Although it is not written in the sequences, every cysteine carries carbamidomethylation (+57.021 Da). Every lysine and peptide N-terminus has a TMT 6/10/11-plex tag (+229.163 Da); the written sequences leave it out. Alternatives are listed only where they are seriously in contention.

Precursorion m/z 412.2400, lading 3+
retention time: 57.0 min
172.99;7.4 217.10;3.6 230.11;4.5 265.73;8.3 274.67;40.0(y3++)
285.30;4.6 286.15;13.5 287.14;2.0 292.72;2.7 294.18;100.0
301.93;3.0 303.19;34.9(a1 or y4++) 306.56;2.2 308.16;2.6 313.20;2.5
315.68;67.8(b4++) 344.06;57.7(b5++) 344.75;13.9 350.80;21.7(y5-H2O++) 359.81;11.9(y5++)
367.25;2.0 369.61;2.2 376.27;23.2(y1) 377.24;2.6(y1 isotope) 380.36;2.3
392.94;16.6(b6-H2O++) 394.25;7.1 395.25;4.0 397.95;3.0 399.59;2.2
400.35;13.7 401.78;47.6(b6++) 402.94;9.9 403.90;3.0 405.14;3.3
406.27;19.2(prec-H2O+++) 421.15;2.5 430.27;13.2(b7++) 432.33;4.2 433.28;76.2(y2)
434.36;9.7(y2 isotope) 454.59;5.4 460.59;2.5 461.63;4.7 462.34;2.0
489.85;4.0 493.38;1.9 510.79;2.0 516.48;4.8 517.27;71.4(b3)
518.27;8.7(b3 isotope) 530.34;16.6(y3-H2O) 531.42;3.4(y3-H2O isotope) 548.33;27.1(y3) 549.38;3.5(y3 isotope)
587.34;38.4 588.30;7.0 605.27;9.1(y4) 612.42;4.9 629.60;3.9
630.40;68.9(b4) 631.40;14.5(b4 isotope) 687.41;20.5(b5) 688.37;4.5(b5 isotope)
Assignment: TGEIGDGK 0.99
Modified residues: only the fixed ones
Elemental formula: C47[13C]8H93N11[15N]2O18
Monoisotopic mass: 1233.6971 Da
Explained intensity: 69%
Cleavages seen: 5 of 7
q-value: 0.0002
Protein match: Nitrogen regulatory protein P-II (glnB, P0A3F4)
Measured neutral mass: 1233.698 Da
Order not shown by the fragments: T1-E3

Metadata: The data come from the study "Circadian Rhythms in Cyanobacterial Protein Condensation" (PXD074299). The sample is from Synechococcus elongatus PCC 7942 = FACHB-805. Sample details: strain: PCC 7942; time: dawn; extract: soluble supernatant fraction. Enzyme used for proteolysis: trypsin. Recorded with CID fragmentation (instrument: Orbitrap Fusion Lumos). Low-resolution MS/MS; allow 0.5 m/z on fragment masses.